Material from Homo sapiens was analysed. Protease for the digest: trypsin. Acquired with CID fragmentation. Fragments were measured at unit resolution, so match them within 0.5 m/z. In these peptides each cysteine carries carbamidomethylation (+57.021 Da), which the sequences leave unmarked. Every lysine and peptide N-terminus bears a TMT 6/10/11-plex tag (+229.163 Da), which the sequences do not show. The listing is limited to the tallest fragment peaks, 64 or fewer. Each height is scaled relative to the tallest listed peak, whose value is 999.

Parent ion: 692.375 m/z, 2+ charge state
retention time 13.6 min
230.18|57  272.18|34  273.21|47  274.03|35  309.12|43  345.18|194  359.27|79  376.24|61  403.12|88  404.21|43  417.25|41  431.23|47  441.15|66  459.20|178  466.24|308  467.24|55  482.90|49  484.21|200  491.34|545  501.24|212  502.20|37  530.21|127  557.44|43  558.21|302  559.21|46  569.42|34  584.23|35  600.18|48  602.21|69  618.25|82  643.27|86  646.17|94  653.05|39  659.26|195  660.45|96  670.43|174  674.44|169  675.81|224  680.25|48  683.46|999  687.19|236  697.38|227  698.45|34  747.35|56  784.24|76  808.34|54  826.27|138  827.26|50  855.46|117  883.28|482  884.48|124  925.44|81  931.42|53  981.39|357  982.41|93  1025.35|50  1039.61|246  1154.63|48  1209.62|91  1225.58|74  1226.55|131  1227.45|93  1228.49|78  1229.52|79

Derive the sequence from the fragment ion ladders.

Precursor m/z = 692.375, charge = 2+, neutral mass = 1382.735 Da.

The y-ion series, read from the C-terminus, with a start of 19.018 (water plus a proton):
y 501.24: +482.22 = a gap that this step does not resolve
y 600.18: +98.94 = V
y 697.38: +97.20 = P
y 826.27: +128.89 = E
y 925.44: +99.17 = V
y 1039.61: +114.17 = N
What is left from the last y ion to MH+: 344.13 = D with the terminal +229.16

For the b series, read from the N-terminus and start from a proton (1.007):
b1 345.18: +344.17 = D with the terminal +229.16
b2 459.20: +114.02 = N
b3 558.21: +99.01 = V
b4 687.19: +128.98 = E
b5 784.24: +97.05 = P
b6 883.28: +99.04 = V
b 1209.62: +326.34 = possibly Y + Y
Subtract the last b ion from the whole peptide (MH+, less water): 156.11 = R

Together the steps give DNVEPV[326.34 Da]R, with each open stretch written as its mass.

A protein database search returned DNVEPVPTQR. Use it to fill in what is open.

The gap of 326.34 is PTQ, calculated 326.159.
Peptide mass: 1382.736 Da (calculated).

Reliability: 99%
Matched peaks:
m/z 501.24: y4
m/z 600.18: y5
m/z 697.38: y6
m/z 826.27: y7
m/z 925.44: y8
m/z 1039.61: y9
m/z 345.18: b1
m/z 459.20: b2
m/z 558.21: b3
m/z 687.19: b4
m/z 784.24: b5
m/z 883.28: b6
m/z 1209.62: b9
m/z 484.21: y4-17
m/z 680.25: y6-17
m/z 808.34: y7-18
m/z 441.15: b2-18
m/z 670.43: b4-17
m/z 431.23: a2
m/z 530.21: a3
m/z 659.26: a4
m/z 855.46: a6
m/z 683.46: p-18^2
m/z 502.20: y4 isotope
m/z 559.21: b3 isotope
m/z 698.45: y6 isotope
m/z 827.26: y7 isotope